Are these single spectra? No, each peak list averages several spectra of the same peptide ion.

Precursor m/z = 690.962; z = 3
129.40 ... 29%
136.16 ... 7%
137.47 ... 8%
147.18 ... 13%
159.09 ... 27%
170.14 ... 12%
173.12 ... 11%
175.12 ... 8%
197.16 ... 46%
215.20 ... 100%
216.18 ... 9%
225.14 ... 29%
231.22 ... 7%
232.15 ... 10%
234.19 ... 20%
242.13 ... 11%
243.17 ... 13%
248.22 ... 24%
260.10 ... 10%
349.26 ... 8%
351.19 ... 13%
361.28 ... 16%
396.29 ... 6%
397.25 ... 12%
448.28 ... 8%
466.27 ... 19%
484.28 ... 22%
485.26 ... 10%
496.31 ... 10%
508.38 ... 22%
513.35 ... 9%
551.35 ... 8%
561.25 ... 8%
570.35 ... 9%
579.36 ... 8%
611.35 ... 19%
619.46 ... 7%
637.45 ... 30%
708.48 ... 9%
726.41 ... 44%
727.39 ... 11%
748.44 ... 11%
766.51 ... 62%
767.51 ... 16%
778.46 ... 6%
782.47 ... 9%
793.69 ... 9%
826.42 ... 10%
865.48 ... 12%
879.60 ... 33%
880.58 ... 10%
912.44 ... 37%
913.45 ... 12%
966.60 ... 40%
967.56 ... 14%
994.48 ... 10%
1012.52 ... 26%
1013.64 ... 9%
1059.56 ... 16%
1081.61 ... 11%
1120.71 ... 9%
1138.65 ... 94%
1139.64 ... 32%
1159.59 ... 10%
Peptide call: FDLHGPDTEFWDDFDSK [0.99]
Modifications: none
Elemental formula: C95H123N21O32
Monoisotopic mass: 2069.8643 Da
Cleavages seen: 11 of 16
Residues whose order the peaks leave open: F1-H4, P6-D7, T8-E9
Fragment annotation:
y1	147.18
imm. W	159.09
y3^2	175.12
y2	234.19
y3	349.26
y4	496.31
b4	513.35
b5	570.35
y5	611.35
y6	726.41
y6+i	727.39
b7	782.47
b8-H2O	865.48
y7	912.44
y7+i	913.45
b9-H2O	994.48
b9	1012.52
b9+i	1013.64
y8	1059.56
b10	1159.59

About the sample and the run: Taxonomy: Zea mays. Which fragmentation method? HCD. Fragment masses are of low resolution, good to about 0.5 m/z.